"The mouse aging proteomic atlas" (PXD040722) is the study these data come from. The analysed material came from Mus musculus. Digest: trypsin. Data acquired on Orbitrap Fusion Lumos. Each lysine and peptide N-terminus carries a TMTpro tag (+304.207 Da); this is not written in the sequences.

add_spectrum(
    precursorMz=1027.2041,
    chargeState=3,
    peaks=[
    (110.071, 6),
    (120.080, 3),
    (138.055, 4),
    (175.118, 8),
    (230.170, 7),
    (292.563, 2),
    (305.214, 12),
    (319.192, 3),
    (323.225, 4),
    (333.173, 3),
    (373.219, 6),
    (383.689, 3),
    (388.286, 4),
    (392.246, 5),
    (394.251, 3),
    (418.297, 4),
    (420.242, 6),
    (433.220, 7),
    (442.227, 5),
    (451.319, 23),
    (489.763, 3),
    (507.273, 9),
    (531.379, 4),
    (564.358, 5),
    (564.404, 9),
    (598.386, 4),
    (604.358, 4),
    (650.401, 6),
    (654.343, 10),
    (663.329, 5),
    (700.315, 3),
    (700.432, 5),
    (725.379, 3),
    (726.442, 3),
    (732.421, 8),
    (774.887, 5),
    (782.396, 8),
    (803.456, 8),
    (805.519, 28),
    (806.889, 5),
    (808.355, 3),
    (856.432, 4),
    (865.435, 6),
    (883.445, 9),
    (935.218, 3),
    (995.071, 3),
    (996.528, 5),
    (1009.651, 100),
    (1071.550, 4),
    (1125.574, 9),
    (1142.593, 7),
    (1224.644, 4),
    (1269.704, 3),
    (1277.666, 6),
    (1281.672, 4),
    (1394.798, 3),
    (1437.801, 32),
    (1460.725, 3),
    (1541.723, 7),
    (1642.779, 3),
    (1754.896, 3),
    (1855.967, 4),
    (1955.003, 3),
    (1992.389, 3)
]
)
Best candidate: DLAQAPDM(+15.99)QGGHAVLIASEEQFK [99%]
PTMs: oxidation on M8
Elemental formula: C122[13C]14H217N31[15N]4O43S
Monoisotopic mass: 3078.5941 Da
Error: -1.2 ppm
Intensity explained: 25%
Cleavages seen: 12 of 22
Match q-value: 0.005
Protein: Lethal(2) giant larvae protein homolog 1 (Llgl1, Q80Y17)
Residues: 811-833
Taxon: Mus musculus
Order not fixed by the main ion series: L2-A3, P6-H12, S18-E20
Identified fragments: 110.071 (H immonium), 120.080 (F immonium), 305.214 (tag ion), 392.246 (a1), 420.242 (b1), 451.319 (y1), 598.386 (y2), 604.358 (b3), 726.442 (y3), 732.421 (b4), 803.456 (b5), 806.889 (b13^2+), 856.432 (b14^2+), 996.528 (b17-NH3^2+), 1071.550 (y6), 1125.574 (y7-NH3), 1142.593 (y7), 1541.723 (b12)
Probable second peptide in the scan: SDFQTLEVTSNDPATFTDKPTR [z=3] - 175.118 (y1), 373.219 (y3), 507.273 (b2), 654.343 (b3), 782.396 (b4), 805.519 (y4), 883.445 (b5), 1224.644 (b8), 1269.704 (y8), 1437.801 (y10)